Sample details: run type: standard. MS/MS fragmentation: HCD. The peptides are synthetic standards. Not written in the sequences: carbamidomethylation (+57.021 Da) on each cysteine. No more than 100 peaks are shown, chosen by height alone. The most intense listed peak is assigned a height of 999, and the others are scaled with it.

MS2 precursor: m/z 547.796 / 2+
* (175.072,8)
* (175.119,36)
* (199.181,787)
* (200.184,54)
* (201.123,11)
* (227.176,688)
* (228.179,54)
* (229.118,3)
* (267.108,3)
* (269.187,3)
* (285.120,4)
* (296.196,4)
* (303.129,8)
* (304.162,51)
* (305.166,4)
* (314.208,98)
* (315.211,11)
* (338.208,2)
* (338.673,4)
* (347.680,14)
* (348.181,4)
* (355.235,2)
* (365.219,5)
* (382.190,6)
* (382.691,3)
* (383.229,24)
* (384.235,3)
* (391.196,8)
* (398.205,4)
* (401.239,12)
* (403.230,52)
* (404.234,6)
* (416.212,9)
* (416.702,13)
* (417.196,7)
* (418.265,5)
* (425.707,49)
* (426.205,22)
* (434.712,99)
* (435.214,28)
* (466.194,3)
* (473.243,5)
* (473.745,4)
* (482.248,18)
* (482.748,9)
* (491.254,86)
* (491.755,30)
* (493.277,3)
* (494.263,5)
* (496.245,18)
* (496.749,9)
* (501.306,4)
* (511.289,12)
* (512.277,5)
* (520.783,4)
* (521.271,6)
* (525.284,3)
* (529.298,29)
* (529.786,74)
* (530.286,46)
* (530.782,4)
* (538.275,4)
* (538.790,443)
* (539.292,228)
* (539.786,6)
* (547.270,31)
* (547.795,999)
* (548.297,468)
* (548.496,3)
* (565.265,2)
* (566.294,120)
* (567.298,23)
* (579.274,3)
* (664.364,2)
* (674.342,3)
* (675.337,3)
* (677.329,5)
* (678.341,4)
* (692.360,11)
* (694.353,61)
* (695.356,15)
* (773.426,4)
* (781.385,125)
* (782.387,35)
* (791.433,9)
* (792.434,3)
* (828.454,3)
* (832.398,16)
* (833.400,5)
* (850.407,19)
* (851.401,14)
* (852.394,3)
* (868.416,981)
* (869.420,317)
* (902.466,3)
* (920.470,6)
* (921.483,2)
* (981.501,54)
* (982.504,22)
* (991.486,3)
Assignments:
p²⁺	547.795
y7	868.416
a2	199.181
b2	227.176
p²⁺ 13C	548.297
p-H2O²⁺	538.790
y7 13C	869.420
p-H2O²⁺ 13C	539.292
y6	781.385
y4	566.294
y7²⁺	434.712
b3	314.208
y8²⁺	491.254
y5	694.353
b2 13C	228.179
a2 13C	200.184
y8	981.501
y3	403.230
y2	304.162
y7-H2O²⁺	425.707
y1	175.119
y6 13C	782.387
y8²⁺ 13C	491.755
b5	529.298
y7²⁺ 13C	435.214
b4-H2O	383.229
y4 13C	567.298
y7-H2O²⁺ 13C	426.205
y8 13C	982.504
y7-H2O	850.407
y8-H2O²⁺	482.248
y5 13C	695.356
y5²⁺	347.680
b5-H2O	511.289
b4	401.239
int. LS	201.123
b3 13C	315.211
b6	692.360
y8-H2O²⁺ 13C	482.748
b7	791.433
int. LSSQ	416.212
int. SS	175.072
int. SSQ	303.129
y6²⁺	391.196
y3 13C	404.234
b8	920.470
y6-H2O²⁺	382.190
b5-NH3	512.277
y5-NH3	677.329
b3-H2O	296.196
y2 13C	305.166
a5	501.306
y5²⁺ 13C	348.181
y5-H2O²⁺	338.673
b7-H2O	773.426
int. SSQ-H2O	285.120
int. VE	229.118
b7 13C	792.434
int. SSQY	466.194
b4-H2O 13C	384.235
b6-NH3	675.337
b8-H2O	902.466
y6-H2O²⁺ 13C	382.691
a6	664.364
Rank 1: LLSSQYVER
Confidence: very high
PTMs: none; Elemental formula: C48H79N13O16; Calculated monoisotopic mass: 1093.5768 Da; Share of listed intensity explained: 95%; Cleavages seen: 8 of 8; Order not shown by the fragments: none